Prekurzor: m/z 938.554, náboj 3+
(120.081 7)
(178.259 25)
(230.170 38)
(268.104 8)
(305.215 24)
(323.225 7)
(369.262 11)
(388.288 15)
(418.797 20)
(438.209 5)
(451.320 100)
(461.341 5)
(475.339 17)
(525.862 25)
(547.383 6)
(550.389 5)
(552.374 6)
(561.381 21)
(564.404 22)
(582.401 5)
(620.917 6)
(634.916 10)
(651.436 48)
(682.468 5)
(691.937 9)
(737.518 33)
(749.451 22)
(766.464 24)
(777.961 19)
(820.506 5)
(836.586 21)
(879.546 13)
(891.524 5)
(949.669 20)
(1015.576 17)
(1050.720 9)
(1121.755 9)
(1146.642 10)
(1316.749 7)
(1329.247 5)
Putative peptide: [+304.2071]-K[+304.2071]VITAFNDGLNH[+15.9949]LDSLK[+304.2071] 90%
Monoisotopic mass: 2812.6269 Da; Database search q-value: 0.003; Residues the ladder does not order: none
Assignments:
(120.081 7) [immonium F]
(178.259 25) [?]
(230.170 38) [?]
(268.104 8) [int NH[+15.9949]]
(305.215 24) [whole tag]
(323.225 7) [?]
(369.262 11) [b1(2+)]
(388.288 15) [?]
(418.797 20) [b2(2+)]
(438.209 5) [int GLNH[+15.9949]]
(451.320 100) [y1]
(461.341 5) [?]
(475.339 17) [b3(2+)]
(525.862 25) [b4(2+)]
(547.383 6) [y2-NH3]
(550.389 5) [?]
(552.374 6) [b5-H2O(2+)]
(561.381 21) [b5(2+)]
(564.404 22) [y2]
(582.401 5) [?]
(620.917 6) [?]
(634.916 10) [b6(2+)]
(651.436 48) [y3]
(682.468 5) [?]
(691.937 9) [b7(2+)]
(737.518 33) [b1]
(749.451 22) [b8(2+)]
(766.464 24) [y4]
(777.961 19) [b9(2+)]
(820.506 5) [?]
(836.586 21) [b2]
(879.546 13) [y5]
(891.524 5) [b11(2+)]
(949.669 20) [b3]
(1015.576 17) [y6-NH3]
(1050.720 9) [b4]
(1121.755 9) [b5]
(1146.642 10) [y7]
(1316.749 7) [y9]
(1329.247 5) [?]

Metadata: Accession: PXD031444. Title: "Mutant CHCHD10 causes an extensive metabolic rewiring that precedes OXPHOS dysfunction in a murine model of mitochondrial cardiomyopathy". The origin of the sample is Mus musculus. The sample: material: heart. The protease used was trypsin. Tandem mass spectra were obtained on Orbitrap Fusion Lumos by means of HCD fragmentation.